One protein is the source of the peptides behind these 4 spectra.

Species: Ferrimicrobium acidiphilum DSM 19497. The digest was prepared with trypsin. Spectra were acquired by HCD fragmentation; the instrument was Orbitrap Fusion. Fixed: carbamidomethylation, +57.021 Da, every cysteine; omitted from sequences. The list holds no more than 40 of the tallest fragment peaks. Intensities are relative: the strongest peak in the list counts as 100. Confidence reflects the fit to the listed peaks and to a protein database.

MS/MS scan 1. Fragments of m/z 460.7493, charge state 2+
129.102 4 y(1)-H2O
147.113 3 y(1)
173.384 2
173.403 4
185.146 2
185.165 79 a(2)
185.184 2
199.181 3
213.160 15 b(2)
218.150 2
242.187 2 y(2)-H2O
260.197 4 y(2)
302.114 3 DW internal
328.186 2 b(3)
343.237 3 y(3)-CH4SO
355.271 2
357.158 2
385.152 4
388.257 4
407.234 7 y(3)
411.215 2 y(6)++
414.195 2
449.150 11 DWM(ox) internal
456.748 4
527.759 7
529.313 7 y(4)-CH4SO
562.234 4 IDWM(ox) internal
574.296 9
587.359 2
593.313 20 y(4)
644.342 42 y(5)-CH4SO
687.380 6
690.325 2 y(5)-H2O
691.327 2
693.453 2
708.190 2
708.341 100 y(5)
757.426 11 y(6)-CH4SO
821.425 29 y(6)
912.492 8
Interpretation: VIDWM(ox)IK - 99%

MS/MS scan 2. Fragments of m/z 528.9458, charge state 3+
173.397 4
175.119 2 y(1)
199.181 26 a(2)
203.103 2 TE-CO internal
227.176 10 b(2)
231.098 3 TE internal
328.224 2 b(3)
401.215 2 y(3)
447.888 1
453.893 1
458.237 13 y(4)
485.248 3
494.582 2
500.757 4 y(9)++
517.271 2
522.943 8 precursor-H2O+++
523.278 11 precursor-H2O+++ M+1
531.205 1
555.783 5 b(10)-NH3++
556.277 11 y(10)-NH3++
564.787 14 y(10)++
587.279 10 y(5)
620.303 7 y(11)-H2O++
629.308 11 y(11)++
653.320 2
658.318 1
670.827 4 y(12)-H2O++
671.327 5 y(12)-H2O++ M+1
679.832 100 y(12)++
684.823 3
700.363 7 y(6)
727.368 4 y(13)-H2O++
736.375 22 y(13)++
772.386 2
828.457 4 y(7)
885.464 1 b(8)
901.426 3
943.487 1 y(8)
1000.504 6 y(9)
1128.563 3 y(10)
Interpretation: LLTEQGDKLEGPER - 99%

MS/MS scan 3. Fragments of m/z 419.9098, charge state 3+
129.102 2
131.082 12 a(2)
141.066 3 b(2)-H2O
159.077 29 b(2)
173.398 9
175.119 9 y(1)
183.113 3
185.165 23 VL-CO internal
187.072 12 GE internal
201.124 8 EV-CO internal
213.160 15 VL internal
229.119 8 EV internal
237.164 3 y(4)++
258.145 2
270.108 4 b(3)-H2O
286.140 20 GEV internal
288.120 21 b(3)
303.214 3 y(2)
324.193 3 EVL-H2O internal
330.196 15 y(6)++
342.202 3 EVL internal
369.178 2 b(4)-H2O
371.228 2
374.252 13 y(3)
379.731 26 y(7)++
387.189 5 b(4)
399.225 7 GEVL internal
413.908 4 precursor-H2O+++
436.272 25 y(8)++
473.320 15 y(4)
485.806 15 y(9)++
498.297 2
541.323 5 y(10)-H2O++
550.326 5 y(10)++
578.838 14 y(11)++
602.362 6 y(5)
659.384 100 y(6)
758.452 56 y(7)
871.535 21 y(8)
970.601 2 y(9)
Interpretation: TGEVLVGEVAKR - 99%

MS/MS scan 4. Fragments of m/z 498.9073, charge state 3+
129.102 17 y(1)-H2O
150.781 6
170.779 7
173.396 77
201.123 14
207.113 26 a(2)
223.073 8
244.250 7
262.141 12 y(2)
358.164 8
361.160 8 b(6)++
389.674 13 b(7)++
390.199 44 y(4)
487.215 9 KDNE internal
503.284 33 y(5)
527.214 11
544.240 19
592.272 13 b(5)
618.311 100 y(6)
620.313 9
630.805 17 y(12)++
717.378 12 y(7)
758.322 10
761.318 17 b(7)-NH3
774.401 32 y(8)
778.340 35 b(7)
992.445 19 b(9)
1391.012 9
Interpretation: SFKDNEGVDLGADK - 99%

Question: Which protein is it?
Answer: Chaperone protein DnaK (dnaK, A0A0D8FY77).

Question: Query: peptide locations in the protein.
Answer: TGEVLVGEVAKR (45-56), VIDWMIK (208-214), SFKDNEGVDLGADK (215-228), LLTEQGDKLEGPER (521-534).

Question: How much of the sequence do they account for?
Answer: The coverage comes to 47 of 618 residues, or 8%.